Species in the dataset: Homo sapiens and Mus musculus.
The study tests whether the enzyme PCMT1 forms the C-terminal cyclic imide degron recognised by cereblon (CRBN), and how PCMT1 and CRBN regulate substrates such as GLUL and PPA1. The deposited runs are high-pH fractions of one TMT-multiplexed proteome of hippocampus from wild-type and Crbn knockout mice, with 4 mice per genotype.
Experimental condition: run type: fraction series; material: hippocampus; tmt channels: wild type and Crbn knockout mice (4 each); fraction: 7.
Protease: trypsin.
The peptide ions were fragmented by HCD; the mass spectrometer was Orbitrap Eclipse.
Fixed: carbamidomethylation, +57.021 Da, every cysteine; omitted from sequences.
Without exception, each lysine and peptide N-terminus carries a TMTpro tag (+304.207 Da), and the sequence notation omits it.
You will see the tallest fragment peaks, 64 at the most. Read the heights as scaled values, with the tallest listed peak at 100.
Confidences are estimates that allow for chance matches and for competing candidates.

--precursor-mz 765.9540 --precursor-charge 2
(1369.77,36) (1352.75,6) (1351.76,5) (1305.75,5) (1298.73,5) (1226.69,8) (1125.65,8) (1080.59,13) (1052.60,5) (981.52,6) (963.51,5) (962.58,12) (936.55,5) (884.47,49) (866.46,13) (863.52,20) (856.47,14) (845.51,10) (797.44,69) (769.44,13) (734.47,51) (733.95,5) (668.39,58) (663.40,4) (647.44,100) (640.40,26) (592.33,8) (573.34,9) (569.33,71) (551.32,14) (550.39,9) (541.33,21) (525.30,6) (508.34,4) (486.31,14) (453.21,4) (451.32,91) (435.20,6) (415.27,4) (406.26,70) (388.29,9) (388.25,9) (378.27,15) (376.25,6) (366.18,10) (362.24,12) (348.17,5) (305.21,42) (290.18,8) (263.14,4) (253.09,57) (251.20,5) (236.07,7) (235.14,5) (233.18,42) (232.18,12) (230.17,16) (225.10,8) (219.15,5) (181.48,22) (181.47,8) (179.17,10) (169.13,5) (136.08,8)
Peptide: TYVESPVK (prob. 0.99)
Molecular formula: C58[13C]14H117N11[15N]4O20
Matched intensity: 68%
Bond coverage: 7 of 7
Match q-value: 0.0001
Source protein: Protocadherin Fat 2 (Fat2, Q5F226)
Position in protein: 50-57
Taxon: Mus musculus
Order not fixed by the main ion series: none
Fragment assignments: imm. Y (136.08); YV-CO internal (235.14); YV internal (263.14); cleaved tag (305.21); a1 (378.27); b1 (406.26); y1 (451.32); a2 (541.33); y2 (550.39); b2-H2O (551.32); b2 (569.33); a3 (640.40); y3 (647.44); b3 (668.39); y4 (734.47); a4 (769.44); b4 (797.44); y5-H2O (845.51); a5 (856.47); y5 (863.52); b5-H2O (866.46); b5 (884.47); y6 (962.58); b6-H2O (963.51); b6 (981.52); a7 (1052.60); b7 (1080.59); y7 (1125.65)